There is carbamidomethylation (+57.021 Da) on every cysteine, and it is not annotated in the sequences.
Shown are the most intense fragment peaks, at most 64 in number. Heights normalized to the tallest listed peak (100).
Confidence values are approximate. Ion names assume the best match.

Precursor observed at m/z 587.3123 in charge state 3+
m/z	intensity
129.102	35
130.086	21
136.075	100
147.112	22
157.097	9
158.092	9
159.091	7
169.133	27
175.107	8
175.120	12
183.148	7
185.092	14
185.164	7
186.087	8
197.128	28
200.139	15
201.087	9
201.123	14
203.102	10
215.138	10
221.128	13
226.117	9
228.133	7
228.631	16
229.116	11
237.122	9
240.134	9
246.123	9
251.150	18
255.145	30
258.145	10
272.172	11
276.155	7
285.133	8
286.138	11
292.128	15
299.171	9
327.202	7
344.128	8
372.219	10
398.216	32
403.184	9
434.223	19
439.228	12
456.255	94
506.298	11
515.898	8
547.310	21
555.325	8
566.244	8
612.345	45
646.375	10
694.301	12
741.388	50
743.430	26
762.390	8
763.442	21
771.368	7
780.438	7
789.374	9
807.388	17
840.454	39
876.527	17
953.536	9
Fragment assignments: [(175.12, "y1"), (272.17, "y2"), (456.26, "y4"), (228.63, "y4++"), (555.33, "y5"), (612.35, "y6"), (741.39, "y7"), (840.45, "y8"), (953.54, "y9"), (203.10, "b2"), (403.18, "b4"), (566.24, "b5"), (694.30, "b6"), (807.39, "b7"), (158.09, "y1-NH3"), (255.15, "y2-NH3"), (439.23, "y4-NH3"), (185.09, "b2-H2O"), (789.37, "b7-H2O"), (175.11, "a2"), (129.10, "internal GV-CO"), (157.10, "internal GV"), (169.13, "internal VP-CO"), (197.13, "internal VP"), (201.09, "internal AE"), (201.12, "internal VE-CO"), (229.12, "internal VE"), (286.14, "internal VEG"), (292.13, "internal YQ"), (136.08, "imm(Y)")]
Candidate sequences: {"TTAEYQLLVEGVPSPR": "99%"}
Explained intensity: 62%
Bonds covered: 12 of 15
Neutral mass: 1758.915 Da

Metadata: Taxonomy: Homo sapiens. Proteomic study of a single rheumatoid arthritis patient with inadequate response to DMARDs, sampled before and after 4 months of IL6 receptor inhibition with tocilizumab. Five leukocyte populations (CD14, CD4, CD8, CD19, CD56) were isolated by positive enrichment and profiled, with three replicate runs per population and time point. Recorded for this sample: clinical group: rheumatoid arthritis; material: CD8+ T cells; treatment: tocilizumab; time: 4 months; method: LC-MS/MS Q Exactive. MS2 fragmentation method: HCD.